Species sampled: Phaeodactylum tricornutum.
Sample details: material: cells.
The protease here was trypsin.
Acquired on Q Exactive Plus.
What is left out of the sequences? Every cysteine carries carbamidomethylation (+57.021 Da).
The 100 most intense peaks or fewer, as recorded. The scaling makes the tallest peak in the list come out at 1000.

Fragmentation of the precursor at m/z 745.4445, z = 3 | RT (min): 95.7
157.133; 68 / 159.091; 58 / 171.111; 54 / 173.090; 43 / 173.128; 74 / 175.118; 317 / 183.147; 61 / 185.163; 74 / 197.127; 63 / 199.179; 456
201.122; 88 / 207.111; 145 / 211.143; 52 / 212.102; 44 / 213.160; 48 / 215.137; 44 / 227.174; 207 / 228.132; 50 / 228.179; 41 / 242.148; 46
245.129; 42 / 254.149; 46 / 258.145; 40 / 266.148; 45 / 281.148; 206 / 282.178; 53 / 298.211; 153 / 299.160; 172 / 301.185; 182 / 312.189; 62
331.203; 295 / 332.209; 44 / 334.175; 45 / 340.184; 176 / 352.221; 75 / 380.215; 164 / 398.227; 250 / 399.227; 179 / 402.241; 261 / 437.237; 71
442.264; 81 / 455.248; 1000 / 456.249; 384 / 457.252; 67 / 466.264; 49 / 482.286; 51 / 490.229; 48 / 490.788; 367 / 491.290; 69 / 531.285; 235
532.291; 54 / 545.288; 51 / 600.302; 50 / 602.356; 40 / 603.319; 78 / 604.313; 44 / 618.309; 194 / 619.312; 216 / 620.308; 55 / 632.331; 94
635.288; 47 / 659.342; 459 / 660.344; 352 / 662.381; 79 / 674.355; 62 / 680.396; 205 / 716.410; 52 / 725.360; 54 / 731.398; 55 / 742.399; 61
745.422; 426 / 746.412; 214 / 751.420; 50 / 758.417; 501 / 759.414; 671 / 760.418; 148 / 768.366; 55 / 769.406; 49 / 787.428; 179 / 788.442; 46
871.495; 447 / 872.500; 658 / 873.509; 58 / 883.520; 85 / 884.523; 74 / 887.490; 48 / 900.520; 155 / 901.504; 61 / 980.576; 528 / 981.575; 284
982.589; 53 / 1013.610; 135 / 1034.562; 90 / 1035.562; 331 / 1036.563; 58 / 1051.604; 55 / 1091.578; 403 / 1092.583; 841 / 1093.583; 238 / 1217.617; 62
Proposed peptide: LIALGDFVALVAAPPALSLTPGK (0.90)
Modifications: none
Chemical formula: C106H176N24O28
Monoisotopic mass: 2233.3086 Da
Share of listed intensity explained: 22%
Cleavages seen: 10 of 22
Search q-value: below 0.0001
Protein's organism: Phaeodactylum tricornutum
Observed mass: 2233.312 Da
Fragment annotation: a2+ = 199.18, b2+ = 227.17, b2+ isotope = 228.18, ALG internal = 242.15, APP internal = 266.15, PAL internal = 282.18, b3+ = 298.21, y3+ = 301.19, LTP internal = 312.19, y4+ = 402.24, y9++ = 442.26, PPALS internal = 466.26, y10-NH3++ = 482.29, y10++ = 490.79, y10++ isotope = 491.29, y6+ = 602.36, y9+ = 883.52, y9+ isotope = 884.52, b9+ = 900.52, y10+ = 980.58, y10+ isotope = 981.58, b10+ = 1013.61, y11-NH3+ = 1034.56, y11+ = 1051.60